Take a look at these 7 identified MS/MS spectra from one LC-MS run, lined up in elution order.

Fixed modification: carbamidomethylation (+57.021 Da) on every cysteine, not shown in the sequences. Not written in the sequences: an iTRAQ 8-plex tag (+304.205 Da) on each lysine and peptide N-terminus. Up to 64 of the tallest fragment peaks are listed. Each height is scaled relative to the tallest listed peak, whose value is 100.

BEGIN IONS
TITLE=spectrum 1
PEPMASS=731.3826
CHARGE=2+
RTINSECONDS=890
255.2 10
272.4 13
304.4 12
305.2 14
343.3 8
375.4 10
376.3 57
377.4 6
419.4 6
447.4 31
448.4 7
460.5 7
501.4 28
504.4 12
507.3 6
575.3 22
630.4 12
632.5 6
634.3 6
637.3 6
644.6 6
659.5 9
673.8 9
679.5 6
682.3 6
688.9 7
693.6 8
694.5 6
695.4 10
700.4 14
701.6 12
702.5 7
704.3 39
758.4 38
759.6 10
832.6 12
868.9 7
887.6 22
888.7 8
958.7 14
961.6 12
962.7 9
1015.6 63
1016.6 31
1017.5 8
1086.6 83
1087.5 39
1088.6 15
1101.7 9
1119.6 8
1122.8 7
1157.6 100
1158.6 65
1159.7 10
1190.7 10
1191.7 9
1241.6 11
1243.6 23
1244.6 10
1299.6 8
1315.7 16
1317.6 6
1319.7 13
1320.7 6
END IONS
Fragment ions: 272.4 -> y2 +PR, 343.3 -> y3 +A, 501.4 -> y5 +SA, 630.4 -> y6 +E, 758.4 -> y8 +GA, 887.6 -> y9 +E, 1015.6 -> y11 +GA, 1086.6 -> y12 +A, 376.3 -> b1 +A, 447.4 -> b2 +A, 504.4 -> b3 +G, 704.3 -> b5 +AE, 832.6 -> b7 +GA, 961.6 -> b8 +E, 1119.6 -> b10 +SA, 1190.7 -> b11 +A, 255.2 -> y2-NH3, 1101.7 -> b10-H2O, 419.4 -> a2, 377.4 -> b1 iso1, 448.4 -> b2 iso1, 759.6 -> y8 iso1, 888.7 -> y9 iso1, 1016.6 -> y11 iso1, 1087.5 -> y12 iso1, 1191.7 -> b11 iso1
Best candidate: AAGAEGAESAAPR (near certain)

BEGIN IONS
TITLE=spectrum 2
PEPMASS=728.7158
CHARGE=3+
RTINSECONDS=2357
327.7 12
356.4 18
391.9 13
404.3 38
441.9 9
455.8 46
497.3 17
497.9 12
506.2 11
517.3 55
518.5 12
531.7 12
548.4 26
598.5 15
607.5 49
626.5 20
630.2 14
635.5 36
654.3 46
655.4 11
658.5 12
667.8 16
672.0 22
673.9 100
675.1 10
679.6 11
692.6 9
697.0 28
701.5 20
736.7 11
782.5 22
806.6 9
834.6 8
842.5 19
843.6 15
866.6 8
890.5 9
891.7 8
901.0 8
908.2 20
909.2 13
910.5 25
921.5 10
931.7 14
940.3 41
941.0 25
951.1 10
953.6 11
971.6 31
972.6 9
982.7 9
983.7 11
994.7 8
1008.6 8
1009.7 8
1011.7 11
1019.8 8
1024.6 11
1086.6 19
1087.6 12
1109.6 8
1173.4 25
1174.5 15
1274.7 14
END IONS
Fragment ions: 842.5 -> y4, 971.6 -> y5 +E, 1086.6 -> y6 +D, 1173.4 -> y7 +S, 1274.7 -> y8 +T, 834.6 -> y12++, 404.3 -> b1 +V, 517.3 -> b2 +L, 654.3 -> b3 +H, 327.7 -> b3++, 356.4 -> b4++ +G, 782.5 -> b5 +A, 391.9 -> b5++, 910.5 -> b6 +Q, 455.8 -> b6++, 1011.7 -> b7 +T, 506.2 -> b7++, 607.5 -> b9++ +SD, 672.0 -> b10++ +E, 635.5 -> b12+++ +EK, 673.9 -> b13+++ +D, 994.7 -> b7-NH3, 598.5 -> b9-H2O++, 626.5 -> a3, 655.4 -> b3 iso1, 972.6 -> y5 iso1, 1087.6 -> y6 iso1, 1174.5 -> y7 iso1
Best candidate: VLHGAQTSDEEKDF (near certain)

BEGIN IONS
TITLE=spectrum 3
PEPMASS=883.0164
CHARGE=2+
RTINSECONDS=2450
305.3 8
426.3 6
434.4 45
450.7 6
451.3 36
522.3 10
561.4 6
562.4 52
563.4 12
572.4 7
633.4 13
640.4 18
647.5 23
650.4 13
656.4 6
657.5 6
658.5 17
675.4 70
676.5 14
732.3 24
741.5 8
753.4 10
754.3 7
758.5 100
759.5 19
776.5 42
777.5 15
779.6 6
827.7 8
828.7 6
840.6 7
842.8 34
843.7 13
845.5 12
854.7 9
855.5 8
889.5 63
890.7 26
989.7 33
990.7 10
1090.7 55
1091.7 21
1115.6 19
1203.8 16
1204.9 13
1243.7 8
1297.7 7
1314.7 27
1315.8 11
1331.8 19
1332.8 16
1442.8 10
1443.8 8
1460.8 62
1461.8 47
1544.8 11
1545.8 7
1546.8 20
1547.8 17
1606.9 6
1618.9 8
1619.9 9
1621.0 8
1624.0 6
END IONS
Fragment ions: 451.3 -> y1 +K, 522.3 -> y2 +A, 650.4 -> y3 +Q, 779.6 -> y4 +E, 989.7 -> y6 +LP, 1090.7 -> y7 +T, 1203.8 -> y8 +I, 1331.8 -> y9 +Q, 434.4 -> b1 +E, 562.4 -> b2 +Q, 675.4 -> b3 +I, 776.5 -> b4 +T, 889.5 -> b5 +L, 1115.6 -> b7 +PE, 1243.7 -> b8 +Q, 1314.7 -> b9 +A, 633.4 -> y3-NH3, 657.5 -> b3-H2O, 658.5 -> b3-NH3, 758.5 -> b4-H2O, 1297.7 -> b9-NH3, 647.5 -> a3, 563.4 -> b2 iso1, 676.5 -> b3 iso1, 777.5 -> b4 iso1, 890.7 -> b5 iso1, 990.7 -> y6 iso1, 1091.7 -> y7 iso1, 1204.9 -> y8 iso1, 1315.8 -> b9 iso1, 1332.8 -> y9 iso1
Best candidate: EQITLPEQAK (near certain)

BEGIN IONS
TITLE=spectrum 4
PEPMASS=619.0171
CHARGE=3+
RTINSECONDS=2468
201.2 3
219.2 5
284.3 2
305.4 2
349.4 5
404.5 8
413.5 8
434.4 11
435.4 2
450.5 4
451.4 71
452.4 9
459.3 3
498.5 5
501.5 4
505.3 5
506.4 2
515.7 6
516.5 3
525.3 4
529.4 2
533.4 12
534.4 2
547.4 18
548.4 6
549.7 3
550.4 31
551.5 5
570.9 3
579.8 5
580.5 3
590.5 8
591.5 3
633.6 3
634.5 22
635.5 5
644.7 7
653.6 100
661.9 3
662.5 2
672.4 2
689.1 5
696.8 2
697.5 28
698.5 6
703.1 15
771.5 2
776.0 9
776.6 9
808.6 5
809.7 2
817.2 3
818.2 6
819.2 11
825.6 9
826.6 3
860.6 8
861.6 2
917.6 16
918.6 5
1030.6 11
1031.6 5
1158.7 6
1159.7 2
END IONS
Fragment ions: 451.4 -> y1 +K, 550.4 -> y2 +V, 697.5 -> y3 +M(ox), 349.4 -> y3++, 825.6 -> y4 +Q, 413.5 -> y4++, 498.5 -> y6++ +GL, 661.9 -> y9++ +TPE, 533.4 -> b2 +EV, 634.5 -> b3 +T, 860.6 -> b5 +PE, 917.6 -> b6 +G, 459.3 -> b6++, 1030.6 -> b7 +L, 1158.7 -> b8 +Q, 653.6 -> b9++ +M(ox), 703.1 -> b10++ +V, 808.6 -> y4-NH3, 570.9 -> b8-H2O++, 505.3 -> a2, 434.4 -> b1 or y1-NH3, 452.4 -> y1 iso1, 534.4 -> b2 iso1, 551.5 -> y2 iso1, 635.5 -> b3 iso1, 698.5 -> y3 iso1, 809.7 -> y4-NH3 iso1, 826.6 -> y4 iso1, 861.6 -> b5 iso1, 918.6 -> b6 iso1, 1031.6 -> b7 iso1, 1159.7 -> b8 iso1
Best candidate: EVTPEGLQM(ox)VK (near certain)

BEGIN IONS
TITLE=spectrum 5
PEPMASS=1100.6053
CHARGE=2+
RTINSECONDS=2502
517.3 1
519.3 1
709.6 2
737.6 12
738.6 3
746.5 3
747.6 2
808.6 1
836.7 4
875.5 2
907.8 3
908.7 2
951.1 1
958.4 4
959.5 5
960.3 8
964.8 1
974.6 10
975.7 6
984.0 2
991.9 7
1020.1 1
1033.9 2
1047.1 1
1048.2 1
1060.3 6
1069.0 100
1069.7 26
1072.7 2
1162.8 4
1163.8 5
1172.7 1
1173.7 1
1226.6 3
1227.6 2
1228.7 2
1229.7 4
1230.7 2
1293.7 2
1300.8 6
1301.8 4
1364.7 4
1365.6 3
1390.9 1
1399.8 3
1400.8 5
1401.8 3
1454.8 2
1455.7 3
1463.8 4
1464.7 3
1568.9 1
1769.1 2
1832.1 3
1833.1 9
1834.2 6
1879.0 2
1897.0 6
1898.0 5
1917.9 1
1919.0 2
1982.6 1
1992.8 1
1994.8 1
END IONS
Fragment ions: 746.5 -> y6, 974.6 -> y8 +VE, 1364.7 -> y12, 1463.8 -> y13 +V, 737.6 -> b1 +K, 836.7 -> b2 +V, 907.8 -> b3 +A, 1226.6 -> b6 +GM(ox)D, 709.6 -> a1, 808.6 -> a2, 738.6 -> b1 iso1, 908.7 -> b3 iso1, 975.7 -> y8 iso1, 1227.6 -> b6 iso1, 1365.6 -> y12 iso1, 1464.7 -> y13 iso1
Best candidate: KVAGM(ox)DVELTVEER (very likely)

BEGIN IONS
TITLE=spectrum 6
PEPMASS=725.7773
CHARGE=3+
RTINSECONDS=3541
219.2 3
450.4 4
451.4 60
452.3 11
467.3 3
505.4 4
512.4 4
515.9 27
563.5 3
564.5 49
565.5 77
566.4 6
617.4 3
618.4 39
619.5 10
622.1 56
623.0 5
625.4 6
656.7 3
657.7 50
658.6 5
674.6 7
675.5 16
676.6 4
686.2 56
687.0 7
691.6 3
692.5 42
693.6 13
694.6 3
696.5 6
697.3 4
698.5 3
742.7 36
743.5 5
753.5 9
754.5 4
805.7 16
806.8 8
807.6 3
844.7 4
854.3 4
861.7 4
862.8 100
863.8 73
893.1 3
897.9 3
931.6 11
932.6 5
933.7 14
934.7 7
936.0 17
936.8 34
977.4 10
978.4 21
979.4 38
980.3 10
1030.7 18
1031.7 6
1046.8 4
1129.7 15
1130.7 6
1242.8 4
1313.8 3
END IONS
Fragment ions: 451.4 -> y1 +K, 564.5 -> y2 +L, 692.5 -> y3 +Q, 805.7 -> y4 +I, 933.7 -> y6 +AG, 1046.8 -> y7 +L, 505.4 -> b2 +EA, 618.4 -> b3 +I, 931.6 -> b6 +PSE, 1030.7 -> b7 +V, 515.9 -> b7++, 1129.7 -> b8 +V, 565.5 -> b8++, 1242.8 -> b9 +L, 622.1 -> b9++, 1313.8 -> b10 +A, 657.7 -> b10++, 686.2 -> b11++ +G, 742.7 -> b12++ +I, 674.6 -> y3-H2O, 675.5 -> y3-NH3, 844.7 -> y5-H2O, 854.3 -> b14-H2O++, 452.3 -> y1 iso1, 619.5 -> b3 iso1, 676.6 -> y3-NH3 iso1, 693.6 -> y3 iso1, 932.6 -> b6 iso1, 934.7 -> y6 iso1, 1031.7 -> b7 iso1, 1130.7 -> b8 iso1
Best candidate: EAIPSEVVLAGIQLK (near certain)

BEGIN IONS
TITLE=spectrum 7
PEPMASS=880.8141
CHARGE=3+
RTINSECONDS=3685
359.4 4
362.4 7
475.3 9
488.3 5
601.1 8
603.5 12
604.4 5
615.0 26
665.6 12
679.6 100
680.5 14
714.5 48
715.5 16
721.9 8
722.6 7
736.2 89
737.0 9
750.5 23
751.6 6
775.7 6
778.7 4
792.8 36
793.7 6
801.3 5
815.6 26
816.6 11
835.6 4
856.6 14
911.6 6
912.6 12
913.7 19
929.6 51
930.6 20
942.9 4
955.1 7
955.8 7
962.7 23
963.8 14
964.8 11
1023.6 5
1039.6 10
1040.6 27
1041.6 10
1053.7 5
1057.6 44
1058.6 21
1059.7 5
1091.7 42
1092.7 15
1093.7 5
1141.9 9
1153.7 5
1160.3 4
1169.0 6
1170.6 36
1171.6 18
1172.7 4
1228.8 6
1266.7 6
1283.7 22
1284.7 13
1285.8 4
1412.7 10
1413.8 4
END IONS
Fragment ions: 359.4 -> y3 +IAR, 488.3 -> y4 +E, 714.5 -> y6 +PE, 815.6 -> y7 +T, 929.6 -> y8 +N, 1057.6 -> y9 +Q, 1170.6 -> y10 +L, 1283.7 -> y11 +L, 1412.7 -> y12 +E, 775.7 -> y13++ +H, 362.4 -> b1 +G, 475.3 -> b2 +I, 603.5 -> b3 +Q, 750.5 -> b4 +F, 962.7 -> b6 +LV, 1091.7 -> b7 +E, 1228.8 -> b8 +H, 615.0 -> b8++, 679.6 -> b9++ +E, 736.2 -> b10++ +L, 792.8 -> b11++ +L, 856.6 -> b12++ +Q, 913.7 -> b13++ +N, 1141.9 -> b17++, 911.6 -> y8-H2O, 1039.6 -> y9-H2O, 1040.6 -> y9-NH3, 1153.7 -> y10-NH3, 955.1 -> b14-H2O++, 835.6 -> a5, 604.4 -> b3 iso1, 715.5 -> y6 iso1, 751.6 -> b4 iso1, 816.6 -> y7 iso1, 930.6 -> y8 iso1, 963.8 -> b6 iso1, 1041.6 -> y9-NH3 iso1, 1058.6 -> y9 iso1, 1092.7 -> b7 iso1, 1171.6 -> y10 iso1, 1284.7 -> y11 iso1, 1413.8 -> y12 iso1
Best candidate: GIQFLVEHELLQNTPEEIAR (near certain)

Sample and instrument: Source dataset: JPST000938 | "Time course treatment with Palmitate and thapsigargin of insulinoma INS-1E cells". Sample from Rattus rattus. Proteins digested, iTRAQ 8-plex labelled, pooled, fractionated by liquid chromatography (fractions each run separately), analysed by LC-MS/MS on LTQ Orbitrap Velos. Sample details: material: INS-1E insulinoma cells; strain: INS-1E. Digestion enzyme: trypsin. Instrument: LTQ Orbitrap Velos, CID. MS2 resolution: low (0.5 m/z tolerance).